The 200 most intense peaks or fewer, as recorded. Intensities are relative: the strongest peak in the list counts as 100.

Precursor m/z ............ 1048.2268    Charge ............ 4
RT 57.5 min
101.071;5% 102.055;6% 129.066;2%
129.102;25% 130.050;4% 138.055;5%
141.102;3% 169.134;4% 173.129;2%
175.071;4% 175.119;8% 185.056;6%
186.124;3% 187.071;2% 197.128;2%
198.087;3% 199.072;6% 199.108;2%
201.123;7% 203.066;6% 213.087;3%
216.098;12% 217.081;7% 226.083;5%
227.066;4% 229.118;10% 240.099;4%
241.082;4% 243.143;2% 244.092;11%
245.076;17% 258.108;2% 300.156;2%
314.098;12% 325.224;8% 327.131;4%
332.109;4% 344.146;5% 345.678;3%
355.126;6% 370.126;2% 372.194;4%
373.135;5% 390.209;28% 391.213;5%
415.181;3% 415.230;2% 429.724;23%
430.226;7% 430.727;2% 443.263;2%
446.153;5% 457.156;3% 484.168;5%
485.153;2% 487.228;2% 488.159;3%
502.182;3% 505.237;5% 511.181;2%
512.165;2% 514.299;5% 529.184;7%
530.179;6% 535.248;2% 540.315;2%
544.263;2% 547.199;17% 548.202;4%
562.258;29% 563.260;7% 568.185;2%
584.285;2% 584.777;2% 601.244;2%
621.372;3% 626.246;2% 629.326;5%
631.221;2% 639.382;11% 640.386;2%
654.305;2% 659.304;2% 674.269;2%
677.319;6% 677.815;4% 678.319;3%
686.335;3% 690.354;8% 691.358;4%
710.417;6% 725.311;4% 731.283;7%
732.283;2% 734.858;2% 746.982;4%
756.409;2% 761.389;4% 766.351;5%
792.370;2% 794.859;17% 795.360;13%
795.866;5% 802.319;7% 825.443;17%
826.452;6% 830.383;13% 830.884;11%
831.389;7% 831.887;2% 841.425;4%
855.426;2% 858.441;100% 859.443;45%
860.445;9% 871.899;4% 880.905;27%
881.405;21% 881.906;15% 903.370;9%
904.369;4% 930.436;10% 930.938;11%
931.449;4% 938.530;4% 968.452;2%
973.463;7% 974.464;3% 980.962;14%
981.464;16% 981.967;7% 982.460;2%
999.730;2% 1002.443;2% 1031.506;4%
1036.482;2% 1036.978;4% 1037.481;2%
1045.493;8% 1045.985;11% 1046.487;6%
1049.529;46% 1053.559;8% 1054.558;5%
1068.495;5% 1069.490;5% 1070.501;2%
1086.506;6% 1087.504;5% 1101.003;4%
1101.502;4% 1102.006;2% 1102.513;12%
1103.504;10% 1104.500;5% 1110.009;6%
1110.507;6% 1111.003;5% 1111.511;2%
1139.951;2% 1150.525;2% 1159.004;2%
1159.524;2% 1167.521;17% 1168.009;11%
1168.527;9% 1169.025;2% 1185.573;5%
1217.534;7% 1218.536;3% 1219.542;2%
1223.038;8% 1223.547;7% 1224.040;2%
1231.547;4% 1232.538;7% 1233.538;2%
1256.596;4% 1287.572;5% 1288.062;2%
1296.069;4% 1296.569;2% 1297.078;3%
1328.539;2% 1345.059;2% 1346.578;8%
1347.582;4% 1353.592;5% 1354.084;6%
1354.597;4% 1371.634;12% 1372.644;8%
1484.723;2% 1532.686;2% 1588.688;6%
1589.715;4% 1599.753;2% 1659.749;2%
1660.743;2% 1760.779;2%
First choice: DSENTPVKGGTVADLDEQDEETVTAGGKEDEDPAKGDQSR (99%)
PTMs: none | Chemical formula: C168H269N49O76 | Precursor mass error: +2.2 ppm | From protein: SWI/SNF complex subunit SMARCC1 (SMARCC1, Q92922) | Location: 394-433 | Protein's organism: Homo sapiens | Residues the ladder does not order: D1-S2, P6-T11, G27-K28, Q38-S39
Peak annotations: 858.441 -> y8, 859.443 -> y8 isotope, 562.258 -> y5, 390.209 -> y3, 880.905 -> y17++, 429.724 -> y8++, 881.405 -> y17++ isotope, 547.199 -> b5, 794.859 -> y15++, 245.076 -> internal-DE, 1167.521 -> y22++, 981.464 -> y19++ isotope, 881.906 -> y17++ 2nd isotope, 980.962 -> y19++, 830.383 -> y16++, 795.360 -> y15++ isotope, 1371.634 -> b14, 216.098 -> internal-NT, 1102.513 -> y10, 314.098 -> b3-H2O, 244.092 -> internal-EN, 930.938 -> y18++ isotope, 830.884 -> y16++ isotope, 930.436 -> y18++, 229.118 -> internal-DL, 860.445 -> y8 2nd isotope, 175.119 -> y1, 1372.644 -> b14 isotope, 1346.578 -> y12, 325.224 -> internal-PVK, 1045.493 -> y20++, 1223.038 -> y23-NH3++, 690.354 -> y6, 201.123 -> internal-TV, 981.967 -> y19++ 2nd isotope, 529.184 -> b5-H2O, 1217.534 -> y11, 831.389 -> y16++ 2nd isotope, 973.463 -> y9, 430.226 -> y8++ isotope, 1223.547 -> y23-NH3++ isotope, 217.081 -> internal-SE, 563.260 -> y5 isotope, 1110.507 -> y21++ isotope, 102.055 -> Imm-E, 1110.009 -> y21++, 1354.084 -> y25++ isotope, 355.126 -> internal-DEQ-H2O, 203.066 -> b2, 199.072 -> internal-SE-H2O, 185.056 -> b2-H2O, 1086.506 -> b11, 677.319 -> b14-H2O++, 530.179 -> b5-NH3, 344.146 -> internal-DLD, 505.237 -> y4, 446.153 -> b4, 766.351 -> y14++, 1353.592 -> y25++, 226.083 -> internal-EN-H2O, 373.135 -> internal-DEQ, 1111.003 -> y21++ 2nd isotope, 391.213 -> y3 isotope, 1287.572 -> y24-NH3++, 1068.495 -> b11-H2O, 1185.573 -> b12, 1069.490 -> b11-H2O isotope, 1087.504 -> b11 isotope, 101.071 -> Imm-Q, 795.866 -> y15++ 2nd isotope, 1354.597 -> y25++ 2nd isotope, 677.815 -> b14-H2O++ isotope, 871.899 -> y17-H2O++, 240.099 -> internal-EQ-H2O, 1101.502 -> y21-H2O++ isotope, 1036.978 -> y20-NH3++, 175.071 -> a2, 227.066 -> internal-DE-H2O, 169.134 -> internal-PV-CO, 1101.003 -> y21-H2O++, 1231.547 -> y23++, 372.194 -> y3-H2O, 691.358 -> y6 isotope, 841.425 -> y8-NH3, 1256.596 -> b13, 1347.582 -> y12 isotope, 725.311 -> b7-H2O, 548.202 -> b5 isotope, 1296.069 -> y24++, 332.109 -> b3, 761.389 -> y7, 213.087 -> internal-DP, 457.156 -> internal-DEDP, 678.319 -> b14-H2O++ 2nd isotope, 1218.536 -> y11 isotope, 198.087 -> internal-NT-H2O, 186.124 -> internal-KG, 345.678 -> y6++, 974.464 -> y9 isotope, 488.159 -> internal-DEQD, 415.181 -> internal-ADLD, 1297.078 -> y24++ 2nd isotope, 129.066 -> internal-AG, 258.108 -> internal-EQ, 540.315 -> internal-PVKGGT, 584.285 -> b12-H2O++, 173.129 -> internal-TV-CO, 1102.006 -> y21-H2O++ 2nd isotope, 187.071 -> internal-AD, 1037.481 -> y20-NH3++ isotope, 1224.040 -> y23-NH3++ 2nd isotope, 1484.723 -> b15, 584.777 -> b12-NH3++, 197.128 -> internal-PV, 430.727 -> y8++ 2nd isotope, 1660.743 -> y16 isotope, 300.156 -> internal-ADL, 1345.059 -> y25-NH3++, 1659.749 -> y16, 1070.501 -> b11-H2O 2nd isotope, 831.887 -> y16++ 3rd isotope, 1002.443 -> y28+++, 1159.004 -> y22-NH3++, 1599.753 -> b16, 535.248 -> b11-NH3++, 1760.779 -> y17, 1036.482 -> y20-H2O++, 1296.569 -> y24++ isotope, 1219.542 -> y11 2nd isotope, 654.305 -> y19+++, 626.246 -> b6-H2O, 243.143 -> internal-KGG, 1111.511 -> y21++ 3rd isotope, 199.108 -> internal-TP, 487.228 -> y4-H2O

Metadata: Source organism: Homo sapiens. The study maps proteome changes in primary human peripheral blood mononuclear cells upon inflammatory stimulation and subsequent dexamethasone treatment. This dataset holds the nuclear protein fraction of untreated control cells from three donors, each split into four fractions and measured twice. Experimental condition: material: peripheral blood mononuclear cells; treatment: untreated control; extract: nuclear proteins; method: Q Exactive LC-MS/MS. Digestion was done with trypsin. MS/MS fragmentation: HCD.